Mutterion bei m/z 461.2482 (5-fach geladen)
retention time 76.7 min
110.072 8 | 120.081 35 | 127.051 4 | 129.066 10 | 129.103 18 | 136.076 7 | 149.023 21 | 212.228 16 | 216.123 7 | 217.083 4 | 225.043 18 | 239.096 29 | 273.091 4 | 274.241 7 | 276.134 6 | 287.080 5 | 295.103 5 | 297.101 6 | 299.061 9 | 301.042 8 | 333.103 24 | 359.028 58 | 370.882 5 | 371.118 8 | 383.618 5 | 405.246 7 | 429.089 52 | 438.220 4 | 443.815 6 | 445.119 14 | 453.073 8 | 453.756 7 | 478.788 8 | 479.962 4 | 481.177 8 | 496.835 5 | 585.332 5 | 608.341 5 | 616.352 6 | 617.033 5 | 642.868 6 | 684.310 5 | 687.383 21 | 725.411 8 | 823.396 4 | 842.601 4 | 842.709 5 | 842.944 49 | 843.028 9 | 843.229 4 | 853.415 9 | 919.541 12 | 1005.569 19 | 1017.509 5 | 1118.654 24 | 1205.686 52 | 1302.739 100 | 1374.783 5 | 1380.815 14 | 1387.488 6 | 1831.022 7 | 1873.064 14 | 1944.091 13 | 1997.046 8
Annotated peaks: imm H 110.072, imm F 120.081, b2 129.066, y8²⁺ 453.756, y12-H2O²⁺ 642.868, y13²⁺ 725.411, b9 853.415, y9 1005.569, y10 1118.654, y11 1205.686, y12 1302.739, y17 1873.064, y18 1944.091
Putative IDs:
1) AGDDAPRAVFPSIVGRPRHQGV [90%]
Elemental formula: C100H160N34O29; Precursor error: -1.9 ppm; Intensity explained: 35%; Bond coverage: 9 of 21; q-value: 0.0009; Observed mass: 2301.205 Da

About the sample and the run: The analysed material came from Homo sapiens. The study characterizes the low molecular weight peptidome of human wound fluids (sterile acute drainage fluid after mastectomy, and dressing fluid from non-infected and infected facial skin graft wounds) to find biomarkers and antimicrobial peptides. The peptides were analyzed without enzymatic digestion.